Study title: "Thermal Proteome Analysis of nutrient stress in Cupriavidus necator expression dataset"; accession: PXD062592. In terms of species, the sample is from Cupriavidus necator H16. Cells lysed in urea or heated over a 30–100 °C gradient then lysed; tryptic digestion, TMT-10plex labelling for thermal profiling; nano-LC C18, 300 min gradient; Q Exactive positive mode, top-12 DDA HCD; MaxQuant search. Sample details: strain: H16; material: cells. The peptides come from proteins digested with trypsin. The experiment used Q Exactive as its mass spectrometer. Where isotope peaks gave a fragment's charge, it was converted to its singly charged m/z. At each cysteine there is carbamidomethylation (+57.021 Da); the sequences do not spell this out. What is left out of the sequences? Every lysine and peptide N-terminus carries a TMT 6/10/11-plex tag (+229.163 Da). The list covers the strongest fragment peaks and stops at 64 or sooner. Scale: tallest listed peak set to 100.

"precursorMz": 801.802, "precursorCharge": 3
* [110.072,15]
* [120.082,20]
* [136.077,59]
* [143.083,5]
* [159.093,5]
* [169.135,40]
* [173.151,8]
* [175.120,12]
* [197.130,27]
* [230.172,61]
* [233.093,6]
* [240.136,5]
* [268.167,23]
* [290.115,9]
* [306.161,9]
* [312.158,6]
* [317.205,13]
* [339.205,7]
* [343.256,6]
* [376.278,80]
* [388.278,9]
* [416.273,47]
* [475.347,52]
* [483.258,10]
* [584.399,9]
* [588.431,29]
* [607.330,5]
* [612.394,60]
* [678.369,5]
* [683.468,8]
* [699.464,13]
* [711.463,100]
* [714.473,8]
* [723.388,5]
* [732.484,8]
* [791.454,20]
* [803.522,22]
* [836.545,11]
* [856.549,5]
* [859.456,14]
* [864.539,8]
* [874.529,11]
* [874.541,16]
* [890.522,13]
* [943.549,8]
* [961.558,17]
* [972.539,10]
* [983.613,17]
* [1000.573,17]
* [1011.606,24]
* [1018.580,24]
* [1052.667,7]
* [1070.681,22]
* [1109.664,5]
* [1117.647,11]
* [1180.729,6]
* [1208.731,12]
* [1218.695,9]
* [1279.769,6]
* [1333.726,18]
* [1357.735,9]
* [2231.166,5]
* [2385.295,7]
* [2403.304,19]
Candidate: no peptide assigned